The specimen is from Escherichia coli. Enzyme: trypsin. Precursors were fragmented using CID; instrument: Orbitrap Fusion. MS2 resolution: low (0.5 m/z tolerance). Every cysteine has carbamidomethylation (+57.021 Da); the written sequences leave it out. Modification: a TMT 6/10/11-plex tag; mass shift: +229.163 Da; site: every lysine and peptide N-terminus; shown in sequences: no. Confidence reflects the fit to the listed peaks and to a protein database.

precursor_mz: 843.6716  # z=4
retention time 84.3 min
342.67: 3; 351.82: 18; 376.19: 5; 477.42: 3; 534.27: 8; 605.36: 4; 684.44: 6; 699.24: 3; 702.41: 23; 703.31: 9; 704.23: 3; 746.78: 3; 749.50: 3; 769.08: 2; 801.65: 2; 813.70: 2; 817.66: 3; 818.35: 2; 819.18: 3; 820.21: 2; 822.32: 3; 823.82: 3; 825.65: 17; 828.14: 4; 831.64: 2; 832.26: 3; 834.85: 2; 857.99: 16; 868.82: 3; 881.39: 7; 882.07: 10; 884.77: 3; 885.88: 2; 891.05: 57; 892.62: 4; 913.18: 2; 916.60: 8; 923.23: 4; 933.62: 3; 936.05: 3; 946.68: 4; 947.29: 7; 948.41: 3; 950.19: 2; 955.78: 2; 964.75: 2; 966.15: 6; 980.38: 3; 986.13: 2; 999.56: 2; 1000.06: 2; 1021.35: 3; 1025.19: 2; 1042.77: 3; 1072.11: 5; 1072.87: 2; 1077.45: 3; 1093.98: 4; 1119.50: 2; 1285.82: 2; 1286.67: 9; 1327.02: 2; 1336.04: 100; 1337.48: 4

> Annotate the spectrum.
- 376.19: y(1)
- 477.42: y(2)
- 534.27: y(3)
- 605.36: y(4)
- 702.41: y(5)
- 351.82: y(5)^2
- 801.65: y(6)
- 916.60: y(7)
- 825.65: b(13)^2
- 986.13: b(16)^2
- 1336.04: b(22)^2
- 891.05: b(22)^3
- 684.44: y(5)-H2O
- 857.99: b(21)^3 or y(22)-NH3^3
- 703.31: y(5)+i

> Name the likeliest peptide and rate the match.
1. HVFNGMGYDGDNISPHLAWDDVPAGTK 0.99

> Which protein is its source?
UPF0098 protein YbhB (ybhB, P12994), residues 18 to 44.

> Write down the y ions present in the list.
y1, y2, y3, y4, y5, y6 and y7.